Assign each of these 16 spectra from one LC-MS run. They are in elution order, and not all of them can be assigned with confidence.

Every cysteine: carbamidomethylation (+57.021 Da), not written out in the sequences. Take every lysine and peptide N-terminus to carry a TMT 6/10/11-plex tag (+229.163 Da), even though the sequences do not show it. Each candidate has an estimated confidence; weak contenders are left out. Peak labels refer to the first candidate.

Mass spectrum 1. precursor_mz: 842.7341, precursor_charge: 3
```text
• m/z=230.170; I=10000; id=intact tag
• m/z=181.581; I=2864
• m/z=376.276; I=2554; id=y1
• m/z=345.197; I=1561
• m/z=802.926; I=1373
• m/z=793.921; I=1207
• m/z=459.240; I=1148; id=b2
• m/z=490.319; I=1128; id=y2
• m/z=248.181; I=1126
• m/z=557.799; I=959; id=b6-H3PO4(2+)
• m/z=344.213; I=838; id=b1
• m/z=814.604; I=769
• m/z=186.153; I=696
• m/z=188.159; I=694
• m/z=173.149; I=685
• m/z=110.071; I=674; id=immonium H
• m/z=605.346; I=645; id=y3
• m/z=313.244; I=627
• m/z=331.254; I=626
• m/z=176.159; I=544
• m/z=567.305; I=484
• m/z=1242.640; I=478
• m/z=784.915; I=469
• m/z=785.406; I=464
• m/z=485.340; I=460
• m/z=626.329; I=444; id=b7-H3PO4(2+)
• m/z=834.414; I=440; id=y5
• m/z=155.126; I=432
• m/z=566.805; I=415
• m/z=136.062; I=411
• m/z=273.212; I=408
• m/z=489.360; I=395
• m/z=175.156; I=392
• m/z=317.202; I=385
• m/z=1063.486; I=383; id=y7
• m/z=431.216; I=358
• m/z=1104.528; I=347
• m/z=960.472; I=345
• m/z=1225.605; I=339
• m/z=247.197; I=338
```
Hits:
1. NDNKS(ph)DHINDNDDNK selected as M+1 (prob. 99%)
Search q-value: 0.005
Source protein: Uncharacterized protein (PF3D7_0319900, O97279)

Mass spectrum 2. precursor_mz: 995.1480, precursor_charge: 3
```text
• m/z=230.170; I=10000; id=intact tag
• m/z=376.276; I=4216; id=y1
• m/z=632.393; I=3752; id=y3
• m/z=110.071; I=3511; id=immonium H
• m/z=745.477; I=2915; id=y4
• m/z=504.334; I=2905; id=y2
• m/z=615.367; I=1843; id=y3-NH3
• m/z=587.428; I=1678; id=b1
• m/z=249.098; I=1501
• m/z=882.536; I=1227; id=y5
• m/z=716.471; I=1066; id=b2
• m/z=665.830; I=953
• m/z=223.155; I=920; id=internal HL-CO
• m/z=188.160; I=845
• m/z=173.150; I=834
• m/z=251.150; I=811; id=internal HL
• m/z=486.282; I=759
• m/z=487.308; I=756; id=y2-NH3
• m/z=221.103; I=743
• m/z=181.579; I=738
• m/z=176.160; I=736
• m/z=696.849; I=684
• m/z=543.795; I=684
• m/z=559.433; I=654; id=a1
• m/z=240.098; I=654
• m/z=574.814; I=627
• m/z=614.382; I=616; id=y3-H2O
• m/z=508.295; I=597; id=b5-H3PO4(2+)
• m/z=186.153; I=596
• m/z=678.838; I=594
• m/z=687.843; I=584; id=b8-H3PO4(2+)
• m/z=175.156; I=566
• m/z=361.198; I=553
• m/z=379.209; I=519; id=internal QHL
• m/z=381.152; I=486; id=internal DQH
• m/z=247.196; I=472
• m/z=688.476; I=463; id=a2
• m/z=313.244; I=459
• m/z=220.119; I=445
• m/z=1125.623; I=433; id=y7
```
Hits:
1. KET(ph)TDDEDEQQDQHLQQK selected as M+1 (prob. 50%)
2. KETT(ph)DDEDEQQDQHLQQK selected as M+1 (prob. 50%)
Source protein: Zinc finger protein, putative (PF3D7_1008100, Q8IJW2)

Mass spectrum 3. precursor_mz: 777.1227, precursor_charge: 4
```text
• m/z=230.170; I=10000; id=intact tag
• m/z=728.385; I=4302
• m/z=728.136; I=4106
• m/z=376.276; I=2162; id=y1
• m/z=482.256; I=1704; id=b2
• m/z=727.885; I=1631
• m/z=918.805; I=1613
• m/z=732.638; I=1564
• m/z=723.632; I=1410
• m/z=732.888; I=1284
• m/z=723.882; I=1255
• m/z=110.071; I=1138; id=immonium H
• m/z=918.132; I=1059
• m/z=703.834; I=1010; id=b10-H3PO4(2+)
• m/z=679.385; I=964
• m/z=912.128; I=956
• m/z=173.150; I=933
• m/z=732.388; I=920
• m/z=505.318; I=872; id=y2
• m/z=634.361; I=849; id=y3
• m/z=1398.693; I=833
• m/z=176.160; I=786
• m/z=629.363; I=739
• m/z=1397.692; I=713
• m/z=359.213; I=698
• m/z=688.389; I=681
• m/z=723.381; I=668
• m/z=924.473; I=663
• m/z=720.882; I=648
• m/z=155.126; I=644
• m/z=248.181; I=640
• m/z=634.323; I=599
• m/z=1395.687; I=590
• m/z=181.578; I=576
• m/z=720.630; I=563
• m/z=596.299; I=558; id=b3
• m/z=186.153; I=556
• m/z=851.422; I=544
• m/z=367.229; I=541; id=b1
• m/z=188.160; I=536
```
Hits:
1. HDNLS(ph)NRENDNIS(ph)SQKEEK selected as M+1 (prob. 45%)
2. HDNLS(ph)NRENDNISS(ph)QKEEK selected as M+1 (prob. 40%)
3. something else (prob. 15%)
Source protein: Chorein N-terminal domain-containing protein (PF3D7_0522400, C0H4F8)

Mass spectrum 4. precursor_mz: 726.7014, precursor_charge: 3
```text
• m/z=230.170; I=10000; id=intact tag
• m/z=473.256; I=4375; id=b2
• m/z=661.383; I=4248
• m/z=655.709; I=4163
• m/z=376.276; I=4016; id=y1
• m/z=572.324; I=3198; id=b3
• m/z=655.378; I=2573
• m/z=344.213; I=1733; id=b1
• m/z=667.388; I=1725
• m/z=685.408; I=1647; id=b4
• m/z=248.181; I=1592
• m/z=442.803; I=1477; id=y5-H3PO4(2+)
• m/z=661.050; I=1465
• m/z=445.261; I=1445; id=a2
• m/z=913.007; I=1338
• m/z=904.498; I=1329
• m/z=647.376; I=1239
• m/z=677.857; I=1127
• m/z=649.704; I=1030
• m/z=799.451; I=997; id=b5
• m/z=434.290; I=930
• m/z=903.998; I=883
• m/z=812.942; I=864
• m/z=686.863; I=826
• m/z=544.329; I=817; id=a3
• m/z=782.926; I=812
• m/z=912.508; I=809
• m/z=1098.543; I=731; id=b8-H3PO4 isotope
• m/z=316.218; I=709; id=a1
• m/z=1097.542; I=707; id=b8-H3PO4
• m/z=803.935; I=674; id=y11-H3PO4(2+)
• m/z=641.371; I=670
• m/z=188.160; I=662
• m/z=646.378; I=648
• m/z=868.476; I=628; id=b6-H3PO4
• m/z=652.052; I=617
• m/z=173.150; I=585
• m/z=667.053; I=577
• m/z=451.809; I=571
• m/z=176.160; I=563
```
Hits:
1. NEVINS(ph)NDT(ph)RLRK selected as M+1 (prob. 99%)
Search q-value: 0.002
Source protein: Major facilitator superfamily-related transporter, putative (PF3D7_0614300, C6KSY4)

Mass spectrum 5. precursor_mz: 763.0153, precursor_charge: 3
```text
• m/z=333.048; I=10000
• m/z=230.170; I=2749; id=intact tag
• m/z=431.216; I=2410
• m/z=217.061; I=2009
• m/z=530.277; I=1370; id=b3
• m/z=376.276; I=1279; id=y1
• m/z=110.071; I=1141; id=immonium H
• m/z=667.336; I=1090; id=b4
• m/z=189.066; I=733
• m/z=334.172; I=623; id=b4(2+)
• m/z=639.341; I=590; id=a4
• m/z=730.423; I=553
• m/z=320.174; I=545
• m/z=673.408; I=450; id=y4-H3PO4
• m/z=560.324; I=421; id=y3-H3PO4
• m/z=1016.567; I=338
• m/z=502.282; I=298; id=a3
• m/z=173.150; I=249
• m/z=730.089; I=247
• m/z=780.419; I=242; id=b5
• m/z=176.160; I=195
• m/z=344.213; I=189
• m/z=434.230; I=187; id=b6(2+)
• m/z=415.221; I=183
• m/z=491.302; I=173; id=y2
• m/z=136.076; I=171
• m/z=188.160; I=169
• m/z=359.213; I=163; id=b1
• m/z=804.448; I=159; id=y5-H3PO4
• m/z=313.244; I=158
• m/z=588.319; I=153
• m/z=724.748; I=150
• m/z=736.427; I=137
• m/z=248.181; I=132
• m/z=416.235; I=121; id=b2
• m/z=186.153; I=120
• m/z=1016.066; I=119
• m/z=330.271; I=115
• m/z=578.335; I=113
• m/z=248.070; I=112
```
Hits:
1. EGNHISCNENMIS(ph)DK selected as M+1 (prob. 98%)
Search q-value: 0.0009
Source protein: Proteasome activator complex subunit 4, putative (PF3D7_0812100, Q8IAV6)

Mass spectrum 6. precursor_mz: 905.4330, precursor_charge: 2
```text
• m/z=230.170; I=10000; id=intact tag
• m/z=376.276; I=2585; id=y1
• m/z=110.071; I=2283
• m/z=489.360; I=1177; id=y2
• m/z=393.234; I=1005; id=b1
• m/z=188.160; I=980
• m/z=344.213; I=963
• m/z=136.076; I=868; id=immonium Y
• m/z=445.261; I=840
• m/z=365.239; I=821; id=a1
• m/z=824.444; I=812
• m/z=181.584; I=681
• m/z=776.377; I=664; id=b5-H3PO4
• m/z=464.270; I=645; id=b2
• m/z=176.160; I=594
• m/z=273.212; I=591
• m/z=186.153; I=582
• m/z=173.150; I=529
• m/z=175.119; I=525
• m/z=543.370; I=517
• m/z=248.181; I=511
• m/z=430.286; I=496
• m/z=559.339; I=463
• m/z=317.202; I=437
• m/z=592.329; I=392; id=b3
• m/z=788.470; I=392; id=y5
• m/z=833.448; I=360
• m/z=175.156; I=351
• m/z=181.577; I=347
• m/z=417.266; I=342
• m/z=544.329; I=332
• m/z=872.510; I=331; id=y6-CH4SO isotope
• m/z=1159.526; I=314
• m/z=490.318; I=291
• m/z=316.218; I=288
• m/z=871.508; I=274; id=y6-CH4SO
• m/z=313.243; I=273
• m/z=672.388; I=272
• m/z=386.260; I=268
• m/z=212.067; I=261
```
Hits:
1. YAQS(ph)DM(ox)PSDIK selected as M+1 (prob. 60%)
2. something else (prob. 40%)

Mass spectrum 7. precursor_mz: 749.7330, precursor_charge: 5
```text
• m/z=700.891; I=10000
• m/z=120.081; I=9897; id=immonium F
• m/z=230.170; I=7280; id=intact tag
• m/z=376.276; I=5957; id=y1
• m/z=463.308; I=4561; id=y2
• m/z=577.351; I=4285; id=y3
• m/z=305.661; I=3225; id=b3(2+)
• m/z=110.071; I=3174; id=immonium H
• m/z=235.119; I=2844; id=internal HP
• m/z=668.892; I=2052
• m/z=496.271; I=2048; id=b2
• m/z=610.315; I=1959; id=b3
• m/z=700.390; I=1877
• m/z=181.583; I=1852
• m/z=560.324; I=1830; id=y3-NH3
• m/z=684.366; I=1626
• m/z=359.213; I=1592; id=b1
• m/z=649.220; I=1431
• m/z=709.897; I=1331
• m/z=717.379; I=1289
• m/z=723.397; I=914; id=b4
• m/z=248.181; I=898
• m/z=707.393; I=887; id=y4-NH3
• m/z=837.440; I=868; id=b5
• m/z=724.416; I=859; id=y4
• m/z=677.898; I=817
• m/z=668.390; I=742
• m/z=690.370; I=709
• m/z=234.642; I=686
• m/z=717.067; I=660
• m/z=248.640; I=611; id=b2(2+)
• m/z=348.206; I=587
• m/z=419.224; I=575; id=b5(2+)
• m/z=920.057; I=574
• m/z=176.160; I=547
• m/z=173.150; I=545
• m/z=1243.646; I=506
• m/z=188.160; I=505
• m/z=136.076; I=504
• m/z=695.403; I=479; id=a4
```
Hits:
1. EHNINTNQTHNNNNNHPHS(ph)DDDFFNSK selected as M+2 (prob. 20%)
2. EHNINTNQT(ph)HNNNNNHPHSDDDFFNSK selected as M+2 (prob. 10%)
3. EHNINT(ph)NQTHNNNNNHPHSDDDFFNSK selected as M+2 (prob. 10%)
4. EHNINTNQT(ph)HNNNNN(deam)HPHSDDDFFNSK selected as M+1 (prob. 10%)
5. something else (prob. 50%)

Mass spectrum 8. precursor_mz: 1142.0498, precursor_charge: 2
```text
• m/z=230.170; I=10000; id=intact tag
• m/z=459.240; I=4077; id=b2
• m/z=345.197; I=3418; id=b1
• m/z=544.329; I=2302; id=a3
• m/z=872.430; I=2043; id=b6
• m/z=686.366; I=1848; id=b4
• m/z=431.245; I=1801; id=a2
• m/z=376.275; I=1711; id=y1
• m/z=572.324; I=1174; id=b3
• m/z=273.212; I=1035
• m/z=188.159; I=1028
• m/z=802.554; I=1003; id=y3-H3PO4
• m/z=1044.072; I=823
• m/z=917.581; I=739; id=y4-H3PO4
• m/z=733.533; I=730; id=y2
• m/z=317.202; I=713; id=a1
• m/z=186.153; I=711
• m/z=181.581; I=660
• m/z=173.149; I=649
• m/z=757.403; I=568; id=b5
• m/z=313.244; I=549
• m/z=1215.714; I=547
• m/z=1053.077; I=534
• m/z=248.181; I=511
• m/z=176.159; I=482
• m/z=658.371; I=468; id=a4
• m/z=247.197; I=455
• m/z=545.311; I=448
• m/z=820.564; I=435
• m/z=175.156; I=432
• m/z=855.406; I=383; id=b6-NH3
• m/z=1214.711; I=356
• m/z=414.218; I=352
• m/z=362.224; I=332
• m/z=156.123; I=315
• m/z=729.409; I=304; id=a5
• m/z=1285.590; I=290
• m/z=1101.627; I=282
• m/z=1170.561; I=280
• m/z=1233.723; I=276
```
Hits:
1. DNINADLS(ph)DDS(ph)KK selected as M+1 (prob. 99%)
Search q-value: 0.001
Source protein: Uncharacterized protein (PF3D7_1327300, A0A5K1K8E0)

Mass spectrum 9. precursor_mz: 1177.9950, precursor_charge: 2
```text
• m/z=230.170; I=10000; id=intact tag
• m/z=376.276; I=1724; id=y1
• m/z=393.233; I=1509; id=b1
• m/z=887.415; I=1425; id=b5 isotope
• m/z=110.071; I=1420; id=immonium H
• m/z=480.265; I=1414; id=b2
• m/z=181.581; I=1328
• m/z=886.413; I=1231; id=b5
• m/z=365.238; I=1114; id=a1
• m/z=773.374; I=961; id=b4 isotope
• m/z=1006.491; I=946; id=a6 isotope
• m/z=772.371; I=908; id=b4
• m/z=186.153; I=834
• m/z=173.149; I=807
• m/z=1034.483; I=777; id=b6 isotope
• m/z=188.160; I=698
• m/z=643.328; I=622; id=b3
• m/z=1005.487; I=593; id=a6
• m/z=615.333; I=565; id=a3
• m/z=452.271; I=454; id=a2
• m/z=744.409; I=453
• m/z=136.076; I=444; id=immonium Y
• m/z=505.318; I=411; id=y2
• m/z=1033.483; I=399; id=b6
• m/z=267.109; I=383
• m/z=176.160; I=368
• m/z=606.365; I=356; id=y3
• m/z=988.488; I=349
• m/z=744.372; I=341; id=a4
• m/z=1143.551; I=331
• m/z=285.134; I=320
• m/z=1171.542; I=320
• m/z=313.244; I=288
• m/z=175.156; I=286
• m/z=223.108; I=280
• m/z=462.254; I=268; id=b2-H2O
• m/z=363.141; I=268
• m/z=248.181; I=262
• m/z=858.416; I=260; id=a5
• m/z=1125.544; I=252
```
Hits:
1. YSYENFHENS(ph)S(ph)TEK selected as M+2 (prob. 90%)
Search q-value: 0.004
Source protein: CTP synthase (PF3D7_1410200, Q8ILZ3)

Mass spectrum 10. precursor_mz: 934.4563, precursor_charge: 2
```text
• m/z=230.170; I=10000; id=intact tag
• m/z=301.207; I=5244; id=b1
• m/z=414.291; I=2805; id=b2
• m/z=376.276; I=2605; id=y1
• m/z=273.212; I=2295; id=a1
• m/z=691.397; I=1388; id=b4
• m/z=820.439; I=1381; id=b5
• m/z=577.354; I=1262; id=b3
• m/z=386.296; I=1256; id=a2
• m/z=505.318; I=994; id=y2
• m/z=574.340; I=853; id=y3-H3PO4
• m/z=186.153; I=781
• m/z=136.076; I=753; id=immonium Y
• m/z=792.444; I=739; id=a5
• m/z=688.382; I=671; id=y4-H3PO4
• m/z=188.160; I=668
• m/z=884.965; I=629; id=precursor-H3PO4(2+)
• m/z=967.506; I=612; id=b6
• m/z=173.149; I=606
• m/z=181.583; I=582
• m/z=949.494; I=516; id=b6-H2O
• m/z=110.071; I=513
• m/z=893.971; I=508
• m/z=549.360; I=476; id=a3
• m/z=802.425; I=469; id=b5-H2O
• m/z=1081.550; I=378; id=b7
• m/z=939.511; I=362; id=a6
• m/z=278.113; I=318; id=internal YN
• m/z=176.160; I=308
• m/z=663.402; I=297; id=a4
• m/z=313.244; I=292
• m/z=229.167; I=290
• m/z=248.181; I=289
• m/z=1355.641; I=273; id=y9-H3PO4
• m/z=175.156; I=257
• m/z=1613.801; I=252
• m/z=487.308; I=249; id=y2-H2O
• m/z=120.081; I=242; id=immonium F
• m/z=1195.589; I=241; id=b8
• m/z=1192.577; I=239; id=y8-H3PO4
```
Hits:
1. AIYNEFNNS(ph)EK selected as M+1 (prob. 90%)
Source protein: Serine/threonine protein kinase (PF3D7_1443000, Q8IL41)

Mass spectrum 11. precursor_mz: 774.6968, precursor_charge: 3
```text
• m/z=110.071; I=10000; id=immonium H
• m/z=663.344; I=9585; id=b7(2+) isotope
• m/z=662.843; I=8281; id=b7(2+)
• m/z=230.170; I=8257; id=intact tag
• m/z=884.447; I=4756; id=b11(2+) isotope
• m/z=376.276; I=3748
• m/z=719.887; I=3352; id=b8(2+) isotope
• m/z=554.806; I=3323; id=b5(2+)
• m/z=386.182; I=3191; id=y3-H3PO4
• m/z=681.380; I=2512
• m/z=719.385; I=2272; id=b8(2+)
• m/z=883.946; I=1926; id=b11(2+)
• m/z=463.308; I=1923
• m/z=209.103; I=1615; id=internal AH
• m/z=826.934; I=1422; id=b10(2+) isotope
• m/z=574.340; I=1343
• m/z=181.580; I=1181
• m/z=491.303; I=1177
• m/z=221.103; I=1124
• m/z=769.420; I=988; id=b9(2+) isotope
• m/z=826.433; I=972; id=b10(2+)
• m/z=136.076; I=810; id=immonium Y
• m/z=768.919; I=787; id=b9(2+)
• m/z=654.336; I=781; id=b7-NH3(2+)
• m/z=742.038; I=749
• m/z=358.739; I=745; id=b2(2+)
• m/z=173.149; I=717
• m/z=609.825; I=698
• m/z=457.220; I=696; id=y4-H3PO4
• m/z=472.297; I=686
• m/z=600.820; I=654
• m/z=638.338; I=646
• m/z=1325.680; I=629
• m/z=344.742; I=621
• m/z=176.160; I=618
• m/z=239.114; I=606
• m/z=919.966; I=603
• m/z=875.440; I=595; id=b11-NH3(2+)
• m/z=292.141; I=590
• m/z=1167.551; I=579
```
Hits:
1. KEYNDTDLVDDAHT(ph)F selected as M+1 (prob. 99%)
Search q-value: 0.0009
Source protein: GTPase-activating protein, putative (PF3D7_0907200, Q8I379)

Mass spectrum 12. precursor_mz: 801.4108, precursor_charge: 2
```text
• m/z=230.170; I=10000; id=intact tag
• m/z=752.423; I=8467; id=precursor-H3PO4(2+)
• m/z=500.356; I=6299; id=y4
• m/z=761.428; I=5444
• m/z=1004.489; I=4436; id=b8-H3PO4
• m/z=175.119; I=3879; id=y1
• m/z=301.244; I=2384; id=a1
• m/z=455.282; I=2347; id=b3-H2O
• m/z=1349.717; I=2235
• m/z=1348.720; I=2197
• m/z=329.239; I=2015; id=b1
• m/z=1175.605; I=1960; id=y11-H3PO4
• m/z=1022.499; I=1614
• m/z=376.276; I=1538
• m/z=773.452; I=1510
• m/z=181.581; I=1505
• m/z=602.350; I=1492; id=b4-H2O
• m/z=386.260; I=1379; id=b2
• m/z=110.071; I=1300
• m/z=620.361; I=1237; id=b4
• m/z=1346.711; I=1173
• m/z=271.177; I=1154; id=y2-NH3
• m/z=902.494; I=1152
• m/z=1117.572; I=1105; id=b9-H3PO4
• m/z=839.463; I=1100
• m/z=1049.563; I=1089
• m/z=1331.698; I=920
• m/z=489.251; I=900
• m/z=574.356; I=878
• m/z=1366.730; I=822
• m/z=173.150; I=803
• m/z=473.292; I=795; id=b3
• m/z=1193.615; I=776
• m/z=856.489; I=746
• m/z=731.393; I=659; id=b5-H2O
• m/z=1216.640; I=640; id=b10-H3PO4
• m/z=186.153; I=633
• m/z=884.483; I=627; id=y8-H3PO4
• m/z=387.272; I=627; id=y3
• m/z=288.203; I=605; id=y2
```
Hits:
1. VGSFQ(deam)GT(ph)DIVIR (prob. 90%)
Source protein: Pyruvate kinase (PF3D7_0626800, C6KTA4)

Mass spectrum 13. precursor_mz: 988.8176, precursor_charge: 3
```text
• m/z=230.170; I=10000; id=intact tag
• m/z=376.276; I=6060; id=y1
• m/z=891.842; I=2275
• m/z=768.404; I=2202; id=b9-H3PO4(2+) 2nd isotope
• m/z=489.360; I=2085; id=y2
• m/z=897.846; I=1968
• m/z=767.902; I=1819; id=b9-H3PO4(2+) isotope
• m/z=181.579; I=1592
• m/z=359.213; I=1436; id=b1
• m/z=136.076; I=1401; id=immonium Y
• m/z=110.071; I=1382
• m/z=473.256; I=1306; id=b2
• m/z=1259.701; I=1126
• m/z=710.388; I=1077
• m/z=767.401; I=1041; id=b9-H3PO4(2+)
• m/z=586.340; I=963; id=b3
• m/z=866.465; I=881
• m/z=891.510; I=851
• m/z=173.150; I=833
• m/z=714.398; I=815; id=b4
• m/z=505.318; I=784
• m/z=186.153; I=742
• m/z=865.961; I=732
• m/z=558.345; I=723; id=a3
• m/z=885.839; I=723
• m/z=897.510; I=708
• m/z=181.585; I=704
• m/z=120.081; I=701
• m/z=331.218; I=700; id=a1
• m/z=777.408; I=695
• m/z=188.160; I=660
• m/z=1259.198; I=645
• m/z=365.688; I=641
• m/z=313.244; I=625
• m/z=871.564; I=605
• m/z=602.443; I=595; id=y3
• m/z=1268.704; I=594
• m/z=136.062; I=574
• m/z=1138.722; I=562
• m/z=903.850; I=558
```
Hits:
1. ENIQYKS(ph)DDIT(ph)AAS(ph)QIIK (prob. 85%)
2. something else (prob. 15%)
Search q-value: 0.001
Source protein: Uncharacterized protein (PF3D7_1345400, A0A5K1K9F6)

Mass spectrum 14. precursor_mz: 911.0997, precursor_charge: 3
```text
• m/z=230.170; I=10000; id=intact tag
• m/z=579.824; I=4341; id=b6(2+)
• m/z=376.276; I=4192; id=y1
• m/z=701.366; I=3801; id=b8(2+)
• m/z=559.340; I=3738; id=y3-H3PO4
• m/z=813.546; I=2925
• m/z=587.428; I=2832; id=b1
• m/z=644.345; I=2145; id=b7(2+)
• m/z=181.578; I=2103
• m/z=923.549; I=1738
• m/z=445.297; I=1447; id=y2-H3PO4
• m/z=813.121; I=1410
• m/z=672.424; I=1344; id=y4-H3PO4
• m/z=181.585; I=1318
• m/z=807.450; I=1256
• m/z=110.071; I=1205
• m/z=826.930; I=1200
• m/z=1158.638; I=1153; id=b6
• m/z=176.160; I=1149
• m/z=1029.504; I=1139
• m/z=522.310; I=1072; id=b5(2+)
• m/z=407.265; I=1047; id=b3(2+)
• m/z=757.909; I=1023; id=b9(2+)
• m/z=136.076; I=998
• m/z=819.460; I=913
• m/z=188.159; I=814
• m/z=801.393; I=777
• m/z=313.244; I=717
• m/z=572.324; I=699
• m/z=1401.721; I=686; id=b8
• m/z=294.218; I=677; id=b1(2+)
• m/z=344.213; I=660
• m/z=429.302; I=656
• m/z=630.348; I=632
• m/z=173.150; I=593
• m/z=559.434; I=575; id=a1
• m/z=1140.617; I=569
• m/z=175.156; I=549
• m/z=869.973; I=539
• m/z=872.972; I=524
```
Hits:
1. KPETEDENIS(ph)S(ph)LINS(ph)K (prob. 98%)
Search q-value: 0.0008
Source protein: Inner membrane complex protein (PF3D7_0522600, Q8I3N7)

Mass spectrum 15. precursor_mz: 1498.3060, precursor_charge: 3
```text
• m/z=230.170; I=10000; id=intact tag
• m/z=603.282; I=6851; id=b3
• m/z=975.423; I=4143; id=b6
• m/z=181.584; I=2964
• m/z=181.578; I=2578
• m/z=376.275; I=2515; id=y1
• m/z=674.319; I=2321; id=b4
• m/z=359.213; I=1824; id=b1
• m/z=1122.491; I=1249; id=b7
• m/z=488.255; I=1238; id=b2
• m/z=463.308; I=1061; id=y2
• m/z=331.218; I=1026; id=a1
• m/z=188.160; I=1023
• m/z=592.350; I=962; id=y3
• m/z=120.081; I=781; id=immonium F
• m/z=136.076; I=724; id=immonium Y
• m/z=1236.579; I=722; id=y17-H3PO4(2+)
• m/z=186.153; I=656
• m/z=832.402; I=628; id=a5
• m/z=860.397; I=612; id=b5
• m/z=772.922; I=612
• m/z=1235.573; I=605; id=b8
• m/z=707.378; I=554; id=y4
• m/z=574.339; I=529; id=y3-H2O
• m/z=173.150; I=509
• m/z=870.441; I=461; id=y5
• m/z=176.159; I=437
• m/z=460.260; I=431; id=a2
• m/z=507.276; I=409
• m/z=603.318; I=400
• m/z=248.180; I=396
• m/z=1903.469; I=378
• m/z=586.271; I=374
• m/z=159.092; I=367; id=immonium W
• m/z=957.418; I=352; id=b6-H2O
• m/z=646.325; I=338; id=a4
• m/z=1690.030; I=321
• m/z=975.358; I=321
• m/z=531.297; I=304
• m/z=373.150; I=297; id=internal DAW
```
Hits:
1. EEDAWDFLYNDNT(ph)EEDNQES(ph)DTTNKYDESK selected as M+1 (prob. 25%)
2. EEDAWDFLYNDNT(ph)EEDNQESDT(ph)TNKYDESK selected as M+1 (prob. 10%)
3. EEDAWDFLY(ph)NDNTEEDNQES(ph)DTTNKYDESK selected as M+1 (prob. 10%)
4. EEDAWDFLYNDNT(ph)EEDNQESDTT(ph)NKYDESK selected as M+1 (prob. 10%)
5. something else (prob. 45%)

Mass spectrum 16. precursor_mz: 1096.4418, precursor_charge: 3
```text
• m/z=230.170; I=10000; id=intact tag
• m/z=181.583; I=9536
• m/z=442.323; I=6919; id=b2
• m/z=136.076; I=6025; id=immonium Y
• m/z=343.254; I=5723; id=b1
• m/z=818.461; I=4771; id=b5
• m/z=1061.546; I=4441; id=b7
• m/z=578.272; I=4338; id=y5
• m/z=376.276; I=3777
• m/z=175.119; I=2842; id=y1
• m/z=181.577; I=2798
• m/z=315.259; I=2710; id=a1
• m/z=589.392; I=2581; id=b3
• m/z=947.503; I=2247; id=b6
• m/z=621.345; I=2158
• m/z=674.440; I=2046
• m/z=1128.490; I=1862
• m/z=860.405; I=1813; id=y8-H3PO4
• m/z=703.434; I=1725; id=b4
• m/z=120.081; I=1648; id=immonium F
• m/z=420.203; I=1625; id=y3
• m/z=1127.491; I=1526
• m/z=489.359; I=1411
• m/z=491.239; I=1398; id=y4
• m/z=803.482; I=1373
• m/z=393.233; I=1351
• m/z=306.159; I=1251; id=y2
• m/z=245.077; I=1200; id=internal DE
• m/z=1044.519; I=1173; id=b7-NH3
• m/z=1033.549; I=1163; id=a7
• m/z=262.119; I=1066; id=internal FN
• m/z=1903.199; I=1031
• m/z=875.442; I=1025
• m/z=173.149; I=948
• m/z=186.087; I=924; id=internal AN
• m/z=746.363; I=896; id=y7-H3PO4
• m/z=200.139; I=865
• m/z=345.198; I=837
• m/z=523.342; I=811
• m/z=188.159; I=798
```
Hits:
1. IVFNDENIEDGDYLS(ph)S(ph)ENS(ph)VSANMR (prob. 40%)
2. IVFNDENIEDGDY(ph)LS(ph)SENS(ph)VSANMR (prob. 30%)
3. IVFNDENIEDGDY(ph)LSS(ph)ENS(ph)VSANMR (prob. 25%)
Source protein: Ubiquitin-like protein, putative (PF3D7_0922100, Q8I2T2)

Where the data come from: This sample is of Plasmodium falciparum 3D7 origin. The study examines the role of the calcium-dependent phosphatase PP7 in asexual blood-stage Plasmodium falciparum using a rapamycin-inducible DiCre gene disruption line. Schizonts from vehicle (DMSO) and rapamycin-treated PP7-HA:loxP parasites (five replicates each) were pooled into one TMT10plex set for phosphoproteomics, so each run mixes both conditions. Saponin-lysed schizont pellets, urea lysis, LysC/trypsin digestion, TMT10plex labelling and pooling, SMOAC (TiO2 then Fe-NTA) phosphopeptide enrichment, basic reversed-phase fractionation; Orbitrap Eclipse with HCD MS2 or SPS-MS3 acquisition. Recorded for this sample: strain: 3D7 DiCre PP7-HA:loxP; material: schizonts (saponin-lysed parasite pellet); medium: RPMI 1640 with Albumax II in human erythrocytes; extract: SMOAC phosphopeptide enrichment, basic reversed-phase fractionation; tmt channels: vehicle (DMSO) vs rapamycin-induced PP7 disruption, 5 each; fraction: fraction 4. enzyme=trypsin. The fragmentation method was HCD, and the measurements were made on Orbitrap Eclipse.